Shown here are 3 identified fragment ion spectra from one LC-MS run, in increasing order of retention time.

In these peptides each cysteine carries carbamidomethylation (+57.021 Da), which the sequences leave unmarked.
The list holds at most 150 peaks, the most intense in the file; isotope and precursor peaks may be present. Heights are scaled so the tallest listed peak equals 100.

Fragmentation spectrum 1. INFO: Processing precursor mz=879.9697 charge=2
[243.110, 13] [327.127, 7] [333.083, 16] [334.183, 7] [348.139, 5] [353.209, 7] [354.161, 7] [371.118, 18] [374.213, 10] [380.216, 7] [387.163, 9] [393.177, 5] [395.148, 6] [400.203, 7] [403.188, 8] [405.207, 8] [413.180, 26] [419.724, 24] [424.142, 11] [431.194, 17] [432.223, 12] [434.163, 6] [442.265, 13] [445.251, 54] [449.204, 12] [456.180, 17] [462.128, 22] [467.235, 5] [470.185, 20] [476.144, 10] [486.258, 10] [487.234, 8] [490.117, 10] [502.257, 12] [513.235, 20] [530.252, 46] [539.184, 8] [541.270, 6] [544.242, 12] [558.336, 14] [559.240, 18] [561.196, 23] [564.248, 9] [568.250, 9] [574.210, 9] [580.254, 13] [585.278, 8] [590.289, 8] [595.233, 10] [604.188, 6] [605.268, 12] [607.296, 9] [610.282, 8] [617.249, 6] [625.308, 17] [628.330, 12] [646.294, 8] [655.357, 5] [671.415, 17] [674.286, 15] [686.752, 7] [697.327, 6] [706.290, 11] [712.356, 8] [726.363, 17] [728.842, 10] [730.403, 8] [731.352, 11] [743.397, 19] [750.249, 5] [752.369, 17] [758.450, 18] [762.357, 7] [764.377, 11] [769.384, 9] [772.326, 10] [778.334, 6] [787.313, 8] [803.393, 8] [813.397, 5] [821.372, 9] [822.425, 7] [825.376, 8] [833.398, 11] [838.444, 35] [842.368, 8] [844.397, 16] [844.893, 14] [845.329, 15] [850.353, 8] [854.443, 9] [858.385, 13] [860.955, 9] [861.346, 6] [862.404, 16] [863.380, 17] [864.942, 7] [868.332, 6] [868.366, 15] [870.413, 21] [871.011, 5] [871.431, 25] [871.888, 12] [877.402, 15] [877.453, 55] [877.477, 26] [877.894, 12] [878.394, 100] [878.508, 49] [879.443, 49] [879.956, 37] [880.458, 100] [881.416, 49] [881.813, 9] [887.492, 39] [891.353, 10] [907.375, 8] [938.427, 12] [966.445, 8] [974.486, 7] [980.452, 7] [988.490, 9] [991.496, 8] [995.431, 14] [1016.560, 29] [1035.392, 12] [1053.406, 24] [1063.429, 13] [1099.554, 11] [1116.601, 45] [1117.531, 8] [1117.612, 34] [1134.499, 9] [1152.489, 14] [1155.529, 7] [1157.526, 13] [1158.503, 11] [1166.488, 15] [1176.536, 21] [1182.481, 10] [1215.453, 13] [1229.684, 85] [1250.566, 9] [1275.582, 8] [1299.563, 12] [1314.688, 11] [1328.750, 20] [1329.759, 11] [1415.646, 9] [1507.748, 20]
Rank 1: SNTQVITQESLLAAQR (prob. 99%)
Fragment assignments:
y3: 374.213
b4-H2O: 413.180
int(TQVI): 442.265
y4: 445.251
a5: 502.257
b5: 530.252
y5: 558.336
y6: 671.415
y7: 758.450
b8-H2O: 854.443
y8: 887.492
y10: 1116.601
y10 13C: 1117.612
y11: 1229.684
b12: 1314.688
y12: 1328.750
y12 13C: 1329.759

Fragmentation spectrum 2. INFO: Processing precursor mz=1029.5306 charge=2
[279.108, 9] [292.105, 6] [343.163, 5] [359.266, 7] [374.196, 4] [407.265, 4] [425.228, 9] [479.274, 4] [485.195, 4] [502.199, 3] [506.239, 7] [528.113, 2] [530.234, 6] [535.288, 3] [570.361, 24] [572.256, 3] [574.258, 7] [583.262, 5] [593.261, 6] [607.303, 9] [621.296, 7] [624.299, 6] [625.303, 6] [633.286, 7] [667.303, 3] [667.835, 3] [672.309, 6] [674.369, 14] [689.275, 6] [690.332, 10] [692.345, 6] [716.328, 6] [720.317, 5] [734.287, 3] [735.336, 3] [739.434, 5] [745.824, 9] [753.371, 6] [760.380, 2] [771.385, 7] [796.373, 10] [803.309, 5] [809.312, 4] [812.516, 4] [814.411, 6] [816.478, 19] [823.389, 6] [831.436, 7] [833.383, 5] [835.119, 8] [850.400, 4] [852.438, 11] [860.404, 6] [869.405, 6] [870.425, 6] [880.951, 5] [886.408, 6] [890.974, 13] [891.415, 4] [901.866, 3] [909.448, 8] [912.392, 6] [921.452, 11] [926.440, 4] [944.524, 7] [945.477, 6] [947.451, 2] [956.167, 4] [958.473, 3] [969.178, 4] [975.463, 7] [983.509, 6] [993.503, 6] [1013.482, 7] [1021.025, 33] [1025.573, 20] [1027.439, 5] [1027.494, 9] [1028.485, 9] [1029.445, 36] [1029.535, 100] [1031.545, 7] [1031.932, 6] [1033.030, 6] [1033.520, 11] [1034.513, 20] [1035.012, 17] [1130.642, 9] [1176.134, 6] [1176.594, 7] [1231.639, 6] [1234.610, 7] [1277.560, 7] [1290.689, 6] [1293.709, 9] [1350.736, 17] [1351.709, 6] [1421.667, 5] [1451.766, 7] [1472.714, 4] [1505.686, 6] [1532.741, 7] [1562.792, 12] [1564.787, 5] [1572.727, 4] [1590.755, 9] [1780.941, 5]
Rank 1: MFLNTTGYSNLGSLAEIVK (prob. 90%)
Fragment assignments:
y3: 359.266
b3-H2O: 374.196
b4: 506.239
b5: 607.303
b6-H2O: 690.332
y8: 816.478
prec-NH3^2+: 1021.025
prec^2+: 1029.535
y11: 1130.642
y12: 1293.709
y13: 1350.736
y14: 1451.766

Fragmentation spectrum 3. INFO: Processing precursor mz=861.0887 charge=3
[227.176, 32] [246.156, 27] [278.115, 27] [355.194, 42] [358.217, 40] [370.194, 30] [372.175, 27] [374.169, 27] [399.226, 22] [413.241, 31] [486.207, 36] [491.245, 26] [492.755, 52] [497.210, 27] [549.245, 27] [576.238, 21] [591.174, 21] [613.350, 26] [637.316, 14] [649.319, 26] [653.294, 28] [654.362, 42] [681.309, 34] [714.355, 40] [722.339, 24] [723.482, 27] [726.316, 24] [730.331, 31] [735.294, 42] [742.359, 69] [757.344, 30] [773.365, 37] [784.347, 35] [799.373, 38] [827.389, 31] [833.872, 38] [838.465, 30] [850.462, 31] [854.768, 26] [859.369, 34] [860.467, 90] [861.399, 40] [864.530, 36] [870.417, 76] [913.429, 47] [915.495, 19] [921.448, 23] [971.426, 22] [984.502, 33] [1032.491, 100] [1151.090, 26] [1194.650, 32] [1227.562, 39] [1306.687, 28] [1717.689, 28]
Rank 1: ITVEGIELEPLCDEIQDYFAAR (prob. 90%)
Fragment assignments:
y2: 246.156
int(ELE): 372.175
int(VEGI): 399.226
int(GIEL): 413.241
b6: 613.350
y6: 742.359
y13^2+: 799.373
y7: 870.417
y17-H2O^2+: 1032.491
b11: 1194.650
y10: 1227.562

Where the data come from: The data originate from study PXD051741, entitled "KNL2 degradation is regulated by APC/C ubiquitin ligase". In terms of species, the sample is from Arabidopsis thaliana. Conditions of this sample: extract: IgG bead affinity purification, in-gel tryptic digest. Proteins were cut into peptides with trypsin. Acquisition was done on maXis.